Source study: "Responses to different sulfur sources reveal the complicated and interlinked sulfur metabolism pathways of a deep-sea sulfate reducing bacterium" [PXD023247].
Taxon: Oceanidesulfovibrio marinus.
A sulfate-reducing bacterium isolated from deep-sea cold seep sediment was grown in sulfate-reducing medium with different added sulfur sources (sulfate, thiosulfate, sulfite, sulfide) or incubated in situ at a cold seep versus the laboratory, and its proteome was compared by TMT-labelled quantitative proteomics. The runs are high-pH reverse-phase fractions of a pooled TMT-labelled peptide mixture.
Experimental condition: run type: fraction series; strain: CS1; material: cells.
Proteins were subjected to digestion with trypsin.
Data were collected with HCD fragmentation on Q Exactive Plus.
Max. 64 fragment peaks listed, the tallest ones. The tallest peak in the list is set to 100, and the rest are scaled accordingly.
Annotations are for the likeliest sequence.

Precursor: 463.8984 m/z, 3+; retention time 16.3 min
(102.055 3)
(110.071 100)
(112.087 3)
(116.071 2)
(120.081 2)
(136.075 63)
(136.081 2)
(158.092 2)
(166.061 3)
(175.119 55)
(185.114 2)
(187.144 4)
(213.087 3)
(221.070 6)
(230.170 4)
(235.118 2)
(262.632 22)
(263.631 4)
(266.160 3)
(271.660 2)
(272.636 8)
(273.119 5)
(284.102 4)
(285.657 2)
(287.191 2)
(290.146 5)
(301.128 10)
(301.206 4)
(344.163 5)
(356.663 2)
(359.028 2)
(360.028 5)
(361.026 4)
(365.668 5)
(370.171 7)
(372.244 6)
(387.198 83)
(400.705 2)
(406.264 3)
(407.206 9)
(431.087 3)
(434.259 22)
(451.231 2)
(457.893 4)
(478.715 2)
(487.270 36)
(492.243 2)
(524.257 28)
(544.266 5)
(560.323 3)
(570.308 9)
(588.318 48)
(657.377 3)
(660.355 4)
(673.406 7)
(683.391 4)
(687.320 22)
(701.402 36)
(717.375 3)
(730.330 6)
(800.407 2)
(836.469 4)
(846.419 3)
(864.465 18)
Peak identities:
- 102.055: immonium E
- 110.071: immonium H
- 112.087: immonium R-17
- 120.081: immonium F
- 158.092: y1-17
- 175.119: y1
- 230.170: tag ion
- 263.631: y4-18^2
- 272.636: y4^2
- 287.191: b1
- 356.663: y6-18^2
- 365.668: y6^2
- 406.264: a2
- 407.206: y3
- 434.259: b2
- 457.893: parent-18^3
- 478.715: y8^2
- 492.243: b7^2
- 544.266: y4
- 660.355: b4
- 717.375: b5
- 730.330: y6
- 846.419: b6
Peptide candidates:
1) [TMT6plex]-GFPEGEHTMR, probability 0.99
PTMs: a TMT 6/10/11-plex tag on the N-terminus
Molecular formula: C57[13C]4H93N16[15N]O18S
Calculated monoisotopic mass: 1388.6710 Da
Matched intensity: 34%
Bonds covered: 7 of 9
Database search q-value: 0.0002
Residues the ladder does not order: P3-E4, T8-M9